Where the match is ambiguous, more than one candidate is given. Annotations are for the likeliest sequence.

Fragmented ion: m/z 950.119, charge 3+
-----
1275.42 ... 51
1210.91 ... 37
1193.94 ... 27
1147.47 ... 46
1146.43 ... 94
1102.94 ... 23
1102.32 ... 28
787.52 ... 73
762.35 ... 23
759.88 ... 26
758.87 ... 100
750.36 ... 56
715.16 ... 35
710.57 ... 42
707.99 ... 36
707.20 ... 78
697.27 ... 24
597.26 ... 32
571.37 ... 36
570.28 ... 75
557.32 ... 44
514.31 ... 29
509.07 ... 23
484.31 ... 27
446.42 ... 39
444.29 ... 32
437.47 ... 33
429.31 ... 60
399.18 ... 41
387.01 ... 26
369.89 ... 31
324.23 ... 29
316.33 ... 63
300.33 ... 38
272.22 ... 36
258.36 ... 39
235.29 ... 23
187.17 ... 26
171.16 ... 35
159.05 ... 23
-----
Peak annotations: 570.28: y6 | 707.20: y7 | 484.31: y9++ | 1193.94: y11 | 710.57: y13++ | 758.87: y14++ | 787.52: y15++ | 1102.32: y21++ | 1146.43: y22++ | 171.16: b2 | 300.33: b3 | 429.31: b4 | 557.32: b5 | 697.27: b7-H2O | 272.22: a3 | 715.16: b14++ or b7 | 571.37: y6 13C
ID: IGEEQSAEDAEDGPPELLFIHGGHTAK with an M+1 precursor, probability 0.85; alternatively something unlisted, probability 0.15
PTMs: none | Bonds covered: 12 of 26 | Species: Mus musculus

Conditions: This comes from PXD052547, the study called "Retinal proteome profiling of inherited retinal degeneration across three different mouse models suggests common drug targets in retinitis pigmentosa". The sample is from Mus musculus. Sample details: material: retina; genotype: RhoP23H/WT heterozygous; health: retinitis pigmentosa model (autosomal dominant). The digestion used trypsin. Recorded with HCD fragmentation (instrument: Orbitrap Fusion Lumos). Fragment tolerance: 0.5 m/z.